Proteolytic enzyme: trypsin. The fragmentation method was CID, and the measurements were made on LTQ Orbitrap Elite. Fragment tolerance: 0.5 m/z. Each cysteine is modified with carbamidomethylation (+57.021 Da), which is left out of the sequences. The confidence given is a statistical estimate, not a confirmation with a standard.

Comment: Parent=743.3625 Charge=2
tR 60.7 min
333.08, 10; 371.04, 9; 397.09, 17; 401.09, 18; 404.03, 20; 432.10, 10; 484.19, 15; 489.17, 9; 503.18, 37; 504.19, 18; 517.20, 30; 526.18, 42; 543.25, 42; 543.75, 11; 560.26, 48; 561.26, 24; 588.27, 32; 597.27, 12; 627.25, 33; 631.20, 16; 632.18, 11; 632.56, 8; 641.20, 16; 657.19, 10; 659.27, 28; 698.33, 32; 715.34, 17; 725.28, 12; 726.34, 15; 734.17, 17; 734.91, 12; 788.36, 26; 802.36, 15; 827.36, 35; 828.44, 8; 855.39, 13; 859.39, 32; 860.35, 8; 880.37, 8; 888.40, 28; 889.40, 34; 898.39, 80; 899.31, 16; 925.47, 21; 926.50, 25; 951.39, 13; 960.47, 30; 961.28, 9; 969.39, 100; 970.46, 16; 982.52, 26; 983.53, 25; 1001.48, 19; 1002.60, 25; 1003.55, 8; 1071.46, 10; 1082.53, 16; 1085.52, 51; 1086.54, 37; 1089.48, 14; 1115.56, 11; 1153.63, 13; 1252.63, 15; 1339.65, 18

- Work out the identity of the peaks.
  y3 (397.09) | y4 (526.18) | y5 (627.25) | y6 (698.33) | y7 (827.36) | y8 (898.39) | y9 (969.39) | y10 (1082.53) | y11 (1153.63) | b3 (333.08) | b4 (404.03) | b5 (517.20) | b6 (588.27) | b7 (659.27) | b8 (788.36) | b9 (859.39) | b10 (960.47) | b11 (1089.48) | b12 (1252.63) | b13 (1339.65) | y8-H2O (880.37) | y9-H2O (951.39) | b11-H2O (1071.46) | a5 (489.17) | a6 (560.26) | y7 M+1 (828.44) | b9 M+1 (860.35) | y8 M+1 (899.31) | b10 M+1 (961.28) | y9 M+1 (970.46)

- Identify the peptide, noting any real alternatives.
  GFQAIAAEATEYSK (confidence 99%)

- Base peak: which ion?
  Ion y9 is the peak at m/z 969.39: the last 9 residues (AAEATEYSK), charge 1+.

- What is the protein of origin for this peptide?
  Phasin family protein (A4U53_35410, A0A179BAD9, Rhizobium leguminosarum), residues 28 to 41; number of other genes with the same peptide: 13.